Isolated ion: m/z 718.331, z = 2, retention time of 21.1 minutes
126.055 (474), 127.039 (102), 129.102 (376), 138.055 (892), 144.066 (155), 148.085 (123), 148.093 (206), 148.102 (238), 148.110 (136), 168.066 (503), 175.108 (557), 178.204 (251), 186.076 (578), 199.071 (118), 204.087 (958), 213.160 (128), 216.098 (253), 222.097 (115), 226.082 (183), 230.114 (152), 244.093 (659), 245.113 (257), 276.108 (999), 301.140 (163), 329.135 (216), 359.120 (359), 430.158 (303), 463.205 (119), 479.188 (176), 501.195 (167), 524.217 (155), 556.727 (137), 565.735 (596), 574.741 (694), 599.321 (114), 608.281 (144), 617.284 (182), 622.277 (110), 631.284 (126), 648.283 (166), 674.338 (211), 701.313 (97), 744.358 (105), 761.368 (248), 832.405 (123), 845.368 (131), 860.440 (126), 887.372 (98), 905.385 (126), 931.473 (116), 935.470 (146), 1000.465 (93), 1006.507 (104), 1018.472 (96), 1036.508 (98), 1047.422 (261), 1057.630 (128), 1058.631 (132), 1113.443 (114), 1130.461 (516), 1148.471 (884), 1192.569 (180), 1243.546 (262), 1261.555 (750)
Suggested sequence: NEDAASKESDTLVG (very high)
Modifications: none | Intensity explained: 44% | Source protein: LHC-related protein (LOC112291867, A9SHE3) | Location: 106-119
Peak labels:
y2: 175.108
int(LV): 213.160
a2: 216.098
b2-H2O: 226.082
int(AAS): 230.114
b2: 244.093
b3: 359.120
b4: 430.158
b5: 501.195
b10^2+: 524.217
b11-H2O^2+: 565.735
b11^2+: 574.741
b12-H2O^2+: 622.277
b12^2+: 631.284
b8: 845.368
y9: 935.470
y10: 1006.507
b10: 1047.422
b11-H2O: 1130.461
b11: 1148.471
y12: 1192.569
b12-H2O: 1243.546
b12: 1261.555

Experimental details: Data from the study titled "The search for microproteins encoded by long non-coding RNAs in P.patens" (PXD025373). Organism: Physcomitrium patens. No protease digestion was performed before the peptides were measured. Instrument: Q Exactive HF (fragmentation by HCD).